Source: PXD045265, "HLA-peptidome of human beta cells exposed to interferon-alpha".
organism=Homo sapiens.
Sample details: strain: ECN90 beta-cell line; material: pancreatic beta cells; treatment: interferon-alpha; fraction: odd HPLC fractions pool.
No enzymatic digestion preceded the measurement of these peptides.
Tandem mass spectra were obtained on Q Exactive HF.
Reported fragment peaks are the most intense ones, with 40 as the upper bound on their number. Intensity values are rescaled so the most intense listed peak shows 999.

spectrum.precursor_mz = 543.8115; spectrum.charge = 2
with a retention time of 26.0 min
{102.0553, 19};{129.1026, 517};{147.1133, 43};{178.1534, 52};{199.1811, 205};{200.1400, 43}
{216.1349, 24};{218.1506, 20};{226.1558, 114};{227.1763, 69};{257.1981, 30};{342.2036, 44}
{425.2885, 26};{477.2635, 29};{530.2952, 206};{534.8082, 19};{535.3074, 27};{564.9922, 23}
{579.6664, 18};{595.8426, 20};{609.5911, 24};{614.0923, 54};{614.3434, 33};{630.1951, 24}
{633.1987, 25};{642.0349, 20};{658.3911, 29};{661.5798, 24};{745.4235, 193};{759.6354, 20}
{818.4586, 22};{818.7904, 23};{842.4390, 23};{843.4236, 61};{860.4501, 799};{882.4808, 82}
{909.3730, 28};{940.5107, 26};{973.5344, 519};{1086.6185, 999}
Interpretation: ILDSKPTANK
How sure: probable
Modified residues: none; Calculated monoisotopic mass: 1085.6081 Da; From protein: Coronin-1C (CORO1C, Q9ULV4); Neutral mass: 1085.608 Da
Labelled peaks: y1-18 (129.1026), y1 (147.1133), a2 (199.1811), int SK (216.1349), int KP (226.1558), b2 (227.1763), b3 (342.2036), y5 (530.2952), prec-18^2 (534.8082), y6 (658.3911), y7 (745.4235), y8-18 (842.4390), y8-17 (843.4236), y8 (860.4501), b9 (940.5107), y9 (973.5344), prec (1086.6185)